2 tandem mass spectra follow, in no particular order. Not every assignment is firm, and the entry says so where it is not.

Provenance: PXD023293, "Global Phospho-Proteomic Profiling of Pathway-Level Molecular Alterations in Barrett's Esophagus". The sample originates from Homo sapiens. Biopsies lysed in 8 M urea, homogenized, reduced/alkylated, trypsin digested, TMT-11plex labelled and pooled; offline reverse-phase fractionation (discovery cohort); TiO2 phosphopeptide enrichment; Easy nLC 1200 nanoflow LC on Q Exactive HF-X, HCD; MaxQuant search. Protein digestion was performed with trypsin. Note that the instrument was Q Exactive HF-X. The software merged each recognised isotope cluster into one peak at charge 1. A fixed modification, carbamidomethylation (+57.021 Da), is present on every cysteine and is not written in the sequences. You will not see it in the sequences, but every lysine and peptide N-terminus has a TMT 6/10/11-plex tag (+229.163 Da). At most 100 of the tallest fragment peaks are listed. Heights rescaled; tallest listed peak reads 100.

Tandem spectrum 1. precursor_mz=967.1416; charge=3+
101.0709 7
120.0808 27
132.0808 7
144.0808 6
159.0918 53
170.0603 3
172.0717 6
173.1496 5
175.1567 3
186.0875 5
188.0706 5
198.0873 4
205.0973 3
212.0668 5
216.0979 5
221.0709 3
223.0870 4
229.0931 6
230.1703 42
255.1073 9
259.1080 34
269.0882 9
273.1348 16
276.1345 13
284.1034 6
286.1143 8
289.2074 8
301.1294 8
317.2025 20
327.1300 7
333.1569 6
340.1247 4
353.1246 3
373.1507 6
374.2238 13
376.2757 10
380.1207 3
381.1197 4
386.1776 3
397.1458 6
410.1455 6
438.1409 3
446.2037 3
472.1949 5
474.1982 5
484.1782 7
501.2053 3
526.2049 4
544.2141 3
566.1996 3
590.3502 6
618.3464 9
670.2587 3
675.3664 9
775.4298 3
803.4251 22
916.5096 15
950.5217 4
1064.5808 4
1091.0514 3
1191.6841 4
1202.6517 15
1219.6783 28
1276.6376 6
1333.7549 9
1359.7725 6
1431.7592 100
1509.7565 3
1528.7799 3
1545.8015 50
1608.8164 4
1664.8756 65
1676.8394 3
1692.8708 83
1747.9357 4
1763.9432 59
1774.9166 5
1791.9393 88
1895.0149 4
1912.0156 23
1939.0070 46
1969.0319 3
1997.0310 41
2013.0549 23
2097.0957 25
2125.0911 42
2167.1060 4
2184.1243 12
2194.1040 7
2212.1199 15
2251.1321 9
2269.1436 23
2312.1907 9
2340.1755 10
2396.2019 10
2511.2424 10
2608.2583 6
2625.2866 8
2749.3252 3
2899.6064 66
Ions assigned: -
Proposed peptide: no reliable match

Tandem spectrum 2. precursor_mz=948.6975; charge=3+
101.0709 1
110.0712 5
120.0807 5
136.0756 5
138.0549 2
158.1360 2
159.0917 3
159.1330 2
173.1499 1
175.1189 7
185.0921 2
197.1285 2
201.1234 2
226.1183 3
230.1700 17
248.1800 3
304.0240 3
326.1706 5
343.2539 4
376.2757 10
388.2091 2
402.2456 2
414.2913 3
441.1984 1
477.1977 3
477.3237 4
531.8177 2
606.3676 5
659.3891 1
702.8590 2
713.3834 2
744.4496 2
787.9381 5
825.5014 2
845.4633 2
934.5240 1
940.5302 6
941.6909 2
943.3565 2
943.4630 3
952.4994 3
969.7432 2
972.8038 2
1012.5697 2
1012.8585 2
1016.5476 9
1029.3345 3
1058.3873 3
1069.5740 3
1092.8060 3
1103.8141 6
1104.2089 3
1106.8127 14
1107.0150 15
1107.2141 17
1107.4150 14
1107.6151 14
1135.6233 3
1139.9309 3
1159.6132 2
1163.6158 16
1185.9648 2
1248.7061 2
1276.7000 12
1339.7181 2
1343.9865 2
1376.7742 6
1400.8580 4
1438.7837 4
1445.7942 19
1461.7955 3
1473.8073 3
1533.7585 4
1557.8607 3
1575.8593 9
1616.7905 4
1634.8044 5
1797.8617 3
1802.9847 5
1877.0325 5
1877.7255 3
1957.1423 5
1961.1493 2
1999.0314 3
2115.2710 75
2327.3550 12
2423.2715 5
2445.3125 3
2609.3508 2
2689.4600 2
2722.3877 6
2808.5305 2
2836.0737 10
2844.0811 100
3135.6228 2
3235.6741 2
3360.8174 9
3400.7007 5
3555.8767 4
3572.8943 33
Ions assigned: -
Proposed peptide: not identified